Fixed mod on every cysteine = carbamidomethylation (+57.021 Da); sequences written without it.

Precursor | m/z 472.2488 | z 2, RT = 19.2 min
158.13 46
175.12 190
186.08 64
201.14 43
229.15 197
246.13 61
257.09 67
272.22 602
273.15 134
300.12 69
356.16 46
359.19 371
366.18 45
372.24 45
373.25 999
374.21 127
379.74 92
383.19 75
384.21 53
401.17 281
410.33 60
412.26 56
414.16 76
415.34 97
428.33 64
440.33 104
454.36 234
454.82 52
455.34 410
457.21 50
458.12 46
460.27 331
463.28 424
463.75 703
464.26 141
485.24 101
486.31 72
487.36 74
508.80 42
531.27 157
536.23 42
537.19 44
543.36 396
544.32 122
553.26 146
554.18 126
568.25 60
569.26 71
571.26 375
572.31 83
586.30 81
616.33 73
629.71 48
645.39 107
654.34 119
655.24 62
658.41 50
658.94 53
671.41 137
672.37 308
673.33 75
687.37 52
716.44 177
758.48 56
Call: GGASQGLTPR
Confidence: 0.99
Mods: none; Chemical formula: C38H66N14O14; Monoisotopic mass: 942.4883 Da; Precursor error: -5.6 ppm; Share of listed intensity explained: 51%; Organism: Prymnesium parvum; Precursor neutral mass: 942.483 Da
Ions assigned: y3 (373.25), y2 (272.22), precursor-18(2+) (463.28), y5 (543.36), b7 (571.26), b8 (672.37), b5 (401.17), y1 (175.12), b7-18 (553.26), y6 (671.41), b4 (273.15), y3 isotope (374.21), y5 isotope (544.32), b8-18 or y6-17 (654.34), y8(2+) (415.34), y7(2+) (379.74), b7 isotope (572.31), b8 isotope (673.33), b5-18 (383.19), y4 (486.31), b3 (186.08), y7 (758.48)

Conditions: Source organism: Prymnesium parvum. Conditions of this sample: strain: 12B1; material: lyophilized cell pellet; extract: tryptic peptides (urea/SDS lysate). Peptides were produced with trypsin as the protease. How were the spectra acquired? On Orbitrap Fusion, using CID. Fragments were measured at unit resolution, so match them within 0.5 m/z.